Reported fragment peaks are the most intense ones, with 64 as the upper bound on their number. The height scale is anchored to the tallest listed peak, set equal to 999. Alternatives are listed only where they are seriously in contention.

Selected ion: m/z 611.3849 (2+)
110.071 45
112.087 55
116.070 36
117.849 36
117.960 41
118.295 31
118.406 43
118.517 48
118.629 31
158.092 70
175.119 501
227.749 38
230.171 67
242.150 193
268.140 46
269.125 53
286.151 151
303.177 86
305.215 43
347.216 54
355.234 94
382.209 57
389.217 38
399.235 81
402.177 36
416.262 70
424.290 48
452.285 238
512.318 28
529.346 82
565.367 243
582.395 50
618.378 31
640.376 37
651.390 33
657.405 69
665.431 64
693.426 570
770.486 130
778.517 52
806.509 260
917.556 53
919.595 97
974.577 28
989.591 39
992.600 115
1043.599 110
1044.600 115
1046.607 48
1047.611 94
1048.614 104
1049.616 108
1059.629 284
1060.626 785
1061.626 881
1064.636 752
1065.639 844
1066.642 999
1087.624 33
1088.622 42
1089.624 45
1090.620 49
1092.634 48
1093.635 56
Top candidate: (tmtpro)-FLQILQR
Match probability: 99%
Other contenders: -
Chemical formula: C51[13C]7H97N13[15N]2O13; Monoisotopic mass: 1220.7566 Da; Error: -1.1 ppm; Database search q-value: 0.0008; From protein: HAUS augmin-like complex subunit 6 (HAUS6, Q7Z4H7); Species: Homo sapiens; Neutral mass: 1220.755 Da; Order not fixed by the main ion series: none
Assignments: imm(R-NH3) (112.087); y1-NH3 (158.092); y1 (175.119); y2-NH3 (286.151); y2 (303.177); tag ion (305.215); int. LQI (355.234); y3-NH3 (399.235); y3 (416.262); a1 (424.290); b1 (452.285); y4-NH3 (512.318); y4 (529.346); b2 (565.367); y5-NH3 (640.376); y5 (657.405); a3 (665.431); b3 (693.426); y6 (770.486); a4 (778.517); b4 (806.509); b5 (919.595)

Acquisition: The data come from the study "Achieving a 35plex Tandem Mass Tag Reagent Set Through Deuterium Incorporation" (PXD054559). Sampled organism(s): Homo sapiens. Recorded for this sample: material: cells. The peptides come from proteins digested with trypsin. Precursor fragmentation: HCD.